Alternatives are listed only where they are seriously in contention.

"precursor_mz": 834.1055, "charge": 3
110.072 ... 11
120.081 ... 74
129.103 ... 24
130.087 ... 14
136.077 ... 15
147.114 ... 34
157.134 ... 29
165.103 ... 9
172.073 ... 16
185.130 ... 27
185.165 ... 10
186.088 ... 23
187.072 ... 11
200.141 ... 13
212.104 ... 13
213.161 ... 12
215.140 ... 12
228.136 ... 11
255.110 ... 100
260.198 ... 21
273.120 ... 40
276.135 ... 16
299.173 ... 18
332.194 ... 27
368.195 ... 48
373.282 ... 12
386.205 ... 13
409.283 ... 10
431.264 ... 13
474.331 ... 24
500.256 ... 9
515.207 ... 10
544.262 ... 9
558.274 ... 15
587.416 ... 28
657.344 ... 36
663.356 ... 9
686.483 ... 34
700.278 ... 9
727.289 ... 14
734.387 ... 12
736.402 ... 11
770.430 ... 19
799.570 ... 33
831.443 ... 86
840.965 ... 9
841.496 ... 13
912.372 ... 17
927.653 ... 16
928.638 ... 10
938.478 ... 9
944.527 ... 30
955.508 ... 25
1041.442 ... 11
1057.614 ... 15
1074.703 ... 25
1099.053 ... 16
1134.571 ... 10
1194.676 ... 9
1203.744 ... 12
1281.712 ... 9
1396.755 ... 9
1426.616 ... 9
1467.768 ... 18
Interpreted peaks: 255.11 b3-H2O | 120.08 imm F | 368.20 b4-H2O | 273.12 b3 | 686.48 y6 | 147.11 y1 | 799.57 y7 | 587.42 y5 | 1074.70 y9 | 474.33 y4 | 129.10 y1-H2O | 186.09 NA internal | 260.20 y2 | 276.14 FQ internal | 172.07 b2 | 130.09 y1-NH3 | 386.21 b4 | 212.10 PN internal | 1203.74 y10 | 215.14 TI internal | 213.16 LV internal | 373.28 y3 | 185.17 LV-CO internal | 1426.62 b14
Peptide call: NGTIPDPNSTDNAEFQLVLTIIK
Reliability: confident, 99%
Competing matches: n/a
Chemical formula: C110H178N28O38
Theoretical neutral mass: 2499.2857 Da
Precursor error: +3.6 ppm
Neutral mass: 2499.295 Da
Order not fixed by the main ion series: N1-G2, P5-A13, F15-Q16

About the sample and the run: The proteins had been digested by trypsin. Precursor fragmentation: HCD.